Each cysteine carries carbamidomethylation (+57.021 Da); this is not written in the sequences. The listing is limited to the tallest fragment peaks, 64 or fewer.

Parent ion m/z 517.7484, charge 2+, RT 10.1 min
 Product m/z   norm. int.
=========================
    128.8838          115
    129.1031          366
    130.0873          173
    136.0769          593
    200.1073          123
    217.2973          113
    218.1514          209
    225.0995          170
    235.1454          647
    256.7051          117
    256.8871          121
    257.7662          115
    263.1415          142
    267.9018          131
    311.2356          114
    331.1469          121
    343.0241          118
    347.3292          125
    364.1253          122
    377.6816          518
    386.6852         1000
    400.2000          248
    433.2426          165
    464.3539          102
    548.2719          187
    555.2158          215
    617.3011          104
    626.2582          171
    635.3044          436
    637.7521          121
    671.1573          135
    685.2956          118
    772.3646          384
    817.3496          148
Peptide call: YVHSDTNAK
Conf.: very high
Competing matches: -
PTMs: none
Chemical formula: C44H67N13O16
Backbone bonds with an ion: 5 of 8
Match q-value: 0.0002
Neutral mass: 1033.482 Da
Annotated peaks:
129.10,y(1)-H2O
130.09,y(1)-NH3
136.08,imm(Y)
218.15,y(2)
225.10,int. HS
235.15,a(2)
263.14,b(2)
377.68,y(7)-H2O^2
386.69,y(7)^2
400.20,b(3)
433.24,y(4)
548.27,y(5)
635.30,y(6)
685.30,b(6)-H2O
772.36,y(7)
817.35,b(7)

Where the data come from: The proteins were cleaved with trypsin. Instrument: Orbitrap Exploris 480; fragmentation: HCD.